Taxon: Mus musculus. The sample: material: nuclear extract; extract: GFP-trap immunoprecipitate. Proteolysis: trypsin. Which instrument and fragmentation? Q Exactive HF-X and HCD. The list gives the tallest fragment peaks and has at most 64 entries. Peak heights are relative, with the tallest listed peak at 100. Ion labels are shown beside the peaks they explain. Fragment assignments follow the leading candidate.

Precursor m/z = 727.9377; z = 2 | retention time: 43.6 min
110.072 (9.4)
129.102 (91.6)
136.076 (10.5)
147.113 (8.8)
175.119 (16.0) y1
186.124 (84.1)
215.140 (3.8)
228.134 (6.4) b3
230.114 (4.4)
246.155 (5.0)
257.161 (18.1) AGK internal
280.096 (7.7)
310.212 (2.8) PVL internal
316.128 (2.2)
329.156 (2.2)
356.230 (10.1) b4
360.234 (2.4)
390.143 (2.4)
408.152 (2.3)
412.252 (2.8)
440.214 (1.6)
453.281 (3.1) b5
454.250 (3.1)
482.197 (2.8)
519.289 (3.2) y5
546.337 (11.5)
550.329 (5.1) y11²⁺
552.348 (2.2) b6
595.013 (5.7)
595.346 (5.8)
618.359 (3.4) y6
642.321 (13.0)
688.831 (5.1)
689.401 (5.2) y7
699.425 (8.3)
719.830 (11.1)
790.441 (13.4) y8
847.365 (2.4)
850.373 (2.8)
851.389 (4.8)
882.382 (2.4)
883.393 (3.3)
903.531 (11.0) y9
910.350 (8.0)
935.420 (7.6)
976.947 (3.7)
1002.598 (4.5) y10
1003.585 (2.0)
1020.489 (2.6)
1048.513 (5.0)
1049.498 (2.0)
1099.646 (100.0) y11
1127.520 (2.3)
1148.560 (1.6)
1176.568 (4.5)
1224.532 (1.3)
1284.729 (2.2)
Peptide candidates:
* VAGKPVLTAVSGVTR 99%
Modified residues: none
Elemental formula: C64H115N19O19
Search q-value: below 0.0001
Protein's organism: Mus musculus